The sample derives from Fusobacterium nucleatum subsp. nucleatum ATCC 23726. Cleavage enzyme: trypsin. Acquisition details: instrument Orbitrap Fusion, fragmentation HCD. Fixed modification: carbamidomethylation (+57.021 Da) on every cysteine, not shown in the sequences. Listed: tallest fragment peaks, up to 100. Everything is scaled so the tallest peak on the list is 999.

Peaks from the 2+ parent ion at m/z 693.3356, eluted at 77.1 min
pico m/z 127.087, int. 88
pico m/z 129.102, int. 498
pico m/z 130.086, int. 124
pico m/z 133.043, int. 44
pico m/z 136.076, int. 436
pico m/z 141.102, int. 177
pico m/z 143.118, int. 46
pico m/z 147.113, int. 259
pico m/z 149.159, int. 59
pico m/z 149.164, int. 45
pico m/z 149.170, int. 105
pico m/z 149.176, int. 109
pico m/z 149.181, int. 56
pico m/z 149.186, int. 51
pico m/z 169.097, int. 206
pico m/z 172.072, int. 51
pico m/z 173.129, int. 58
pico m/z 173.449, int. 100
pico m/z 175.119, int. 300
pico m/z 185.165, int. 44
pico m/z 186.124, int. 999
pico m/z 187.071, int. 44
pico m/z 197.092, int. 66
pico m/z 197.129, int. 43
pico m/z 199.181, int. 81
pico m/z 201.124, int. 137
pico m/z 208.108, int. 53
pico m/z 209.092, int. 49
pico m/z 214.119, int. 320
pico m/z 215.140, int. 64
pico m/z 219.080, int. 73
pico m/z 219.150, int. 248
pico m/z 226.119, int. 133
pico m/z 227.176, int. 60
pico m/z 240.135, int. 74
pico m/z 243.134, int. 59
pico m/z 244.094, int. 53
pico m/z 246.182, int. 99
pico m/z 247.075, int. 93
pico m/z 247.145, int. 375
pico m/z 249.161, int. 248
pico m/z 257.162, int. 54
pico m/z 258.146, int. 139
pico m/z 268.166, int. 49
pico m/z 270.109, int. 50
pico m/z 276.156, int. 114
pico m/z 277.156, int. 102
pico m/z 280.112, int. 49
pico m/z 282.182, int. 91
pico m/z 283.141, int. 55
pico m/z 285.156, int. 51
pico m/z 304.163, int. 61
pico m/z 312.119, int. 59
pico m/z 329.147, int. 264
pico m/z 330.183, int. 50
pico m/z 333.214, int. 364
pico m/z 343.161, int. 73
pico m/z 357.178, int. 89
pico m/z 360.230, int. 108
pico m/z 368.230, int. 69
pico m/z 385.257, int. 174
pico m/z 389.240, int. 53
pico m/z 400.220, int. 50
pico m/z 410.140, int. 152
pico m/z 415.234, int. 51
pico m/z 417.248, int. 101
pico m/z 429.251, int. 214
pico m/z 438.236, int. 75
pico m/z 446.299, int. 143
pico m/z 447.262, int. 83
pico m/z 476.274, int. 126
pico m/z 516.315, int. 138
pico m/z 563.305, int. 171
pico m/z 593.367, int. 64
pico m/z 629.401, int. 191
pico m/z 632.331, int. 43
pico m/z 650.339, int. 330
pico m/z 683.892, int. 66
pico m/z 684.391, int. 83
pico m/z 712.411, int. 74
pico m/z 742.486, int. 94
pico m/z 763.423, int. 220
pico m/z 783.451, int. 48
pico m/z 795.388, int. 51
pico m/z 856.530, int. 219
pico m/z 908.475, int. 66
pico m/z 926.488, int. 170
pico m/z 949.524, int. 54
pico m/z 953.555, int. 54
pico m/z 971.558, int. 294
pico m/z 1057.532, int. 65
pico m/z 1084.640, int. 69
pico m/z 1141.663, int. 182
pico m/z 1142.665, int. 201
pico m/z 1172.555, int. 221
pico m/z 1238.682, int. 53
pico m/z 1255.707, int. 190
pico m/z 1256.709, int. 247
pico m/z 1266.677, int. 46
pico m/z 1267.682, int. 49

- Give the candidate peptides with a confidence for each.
  1) NVDMYLSSSLEK (prob. 99%)

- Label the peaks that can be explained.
  147.11 [y1]; 276.16 [y2]; 389.24 [y3]; 476.27 [y4]; 563.31 [y5]; 650.34 [y6]; 763.42 [y7]; 926.49 [y8]; 1057.53 [y9]; 1172.56 [y10]; 214.12 [b2]; 329.15 [b3]; 129.10 [y1-H2O]; 130.09 [y1-NH3]; 258.15 [y2-H2O]; 632.33 [y6-H2O]; 908.48 [y8-H2O]; 197.09 [b2-NH3]; 312.12 [b3-NH3]; 186.12 [a2]; 410.14 [internal-DMY]; 136.08 [Imm-Y]

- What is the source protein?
  Tetratricopeptide repeat protein (HMPREF0397_1350, D5RDR5), residues 632 to 643.

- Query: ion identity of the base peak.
  The m/z 186.124 peak is a2, meaning the first 2 residues (NV), charge 1+, minus CO.

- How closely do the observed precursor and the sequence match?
  The calculated m/z comes out at 693.3345, for an error of +1.6 ppm.